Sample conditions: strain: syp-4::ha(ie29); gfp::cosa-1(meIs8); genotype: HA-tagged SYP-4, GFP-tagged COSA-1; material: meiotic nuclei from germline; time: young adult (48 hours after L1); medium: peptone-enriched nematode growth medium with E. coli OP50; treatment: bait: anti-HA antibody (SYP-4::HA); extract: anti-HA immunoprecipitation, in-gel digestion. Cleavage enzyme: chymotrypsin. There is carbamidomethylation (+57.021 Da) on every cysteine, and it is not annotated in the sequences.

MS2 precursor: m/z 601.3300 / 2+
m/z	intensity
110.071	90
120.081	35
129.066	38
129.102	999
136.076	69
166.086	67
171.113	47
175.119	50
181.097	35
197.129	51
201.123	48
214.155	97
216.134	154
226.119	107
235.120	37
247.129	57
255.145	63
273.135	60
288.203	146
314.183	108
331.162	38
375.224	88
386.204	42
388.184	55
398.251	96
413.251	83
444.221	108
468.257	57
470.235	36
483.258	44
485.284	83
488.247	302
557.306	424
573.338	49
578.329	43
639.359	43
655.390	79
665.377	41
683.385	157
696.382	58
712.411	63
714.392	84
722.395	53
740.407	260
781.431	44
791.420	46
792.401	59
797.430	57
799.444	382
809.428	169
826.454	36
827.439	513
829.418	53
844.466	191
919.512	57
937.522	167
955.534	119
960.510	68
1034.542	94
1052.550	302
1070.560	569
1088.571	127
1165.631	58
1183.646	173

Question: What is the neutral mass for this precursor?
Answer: Neutral mass = 2 × (m/z − 1.00728) = 1200.645 Da.

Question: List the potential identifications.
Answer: QIRSPTGSKDL (99%)

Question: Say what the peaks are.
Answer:
214.155: a2
247.129: y2
331.162: internal SKD
375.224: y3
388.184: internal GSKD
398.251: b3
468.257: b4-NH3
485.284: b4
655.390: a6
665.377: b6-H2O
683.385: b6
712.411: a7
722.395: b7-H2O
740.407: b7
799.444: a8
809.428: b8-H2O
827.439: b8
937.522: b9-H2O
955.534: b9
960.510: y9
1052.550: b10-H2O
1070.560: b10